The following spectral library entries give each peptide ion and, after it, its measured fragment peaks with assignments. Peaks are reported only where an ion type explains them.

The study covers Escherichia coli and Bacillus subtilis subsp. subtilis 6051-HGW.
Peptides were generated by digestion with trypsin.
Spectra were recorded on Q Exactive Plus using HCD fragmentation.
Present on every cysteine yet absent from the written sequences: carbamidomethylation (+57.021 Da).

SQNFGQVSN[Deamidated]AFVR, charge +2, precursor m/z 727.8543
m/z=120.081, I=165 imm(F)
m/z=175.118, I=300 y1
m/z=216.098, I=999 b2
m/z=234.123, I=145 int NF-CO
m/z=262.119, I=161 int NF
m/z=313.113, I=94 b3-NH3
m/z=330.142, I=406 b3
m/z=477.210, I=126 b4
m/z=492.292, I=824 y4
m/z=607.320, I=159 y5
m/z=645.264, I=102 b6-NH3
m/z=694.350, I=886 y6
m/z=793.418, I=466 y7
m/z=921.469, I=175 y8
m/z=978.497, I=725 y9
m/z=1239.596, I=319 y11
Confidence in the match: 99%

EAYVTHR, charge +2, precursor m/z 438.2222
m/z=72.082, I=356 imm(V)
m/z=102.055, I=93 a1
m/z=136.076, I=999 imm(Y)
m/z=173.093, I=178 a2
m/z=175.119, I=430 y1
m/z=201.087, I=140 b2
m/z=312.178, I=146 y2
m/z=329.178, I=77 y5-H2O(2+)
m/z=338.182, I=156 y5(2+)
m/z=346.143, I=97 b3-H2O
m/z=413.225, I=821 y3
m/z=429.218, I=310 precursor-H2O(2+)
m/z=512.294, I=416 y4
Confidence in the match: 98%

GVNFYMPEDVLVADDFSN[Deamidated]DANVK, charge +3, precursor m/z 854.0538
m/z=246.179, I=98 y2
m/z=271.139, I=412 b3
m/z=302.097, I=123 int ADD
m/z=342.127, I=480 int PED
m/z=360.225, I=98 y3
m/z=390.212, I=136 a4
m/z=418.210, I=140 b4
m/z=431.261, I=403 y4
m/z=441.197, I=145 int PEDV
m/z=546.288, I=386 y5
m/z=554.282, I=477 int PEDVL
m/z=653.351, I=293 int PEDVLV
m/z=661.315, I=663 y6
m/z=712.313, I=269 b6
m/z=748.346, I=999 y7
m/z=895.418, I=491 y8
m/z=1010.444, I=147 y9
m/z=1053.435, I=119 b9
m/z=1125.471, I=638 y10
m/z=1152.495, I=238 b10
m/z=1196.512, I=903 y11
m/z=1265.582, I=91 b11
m/z=1295.574, I=327 y12
m/z=1408.665, I=144 y13
Confidence in the match: 99%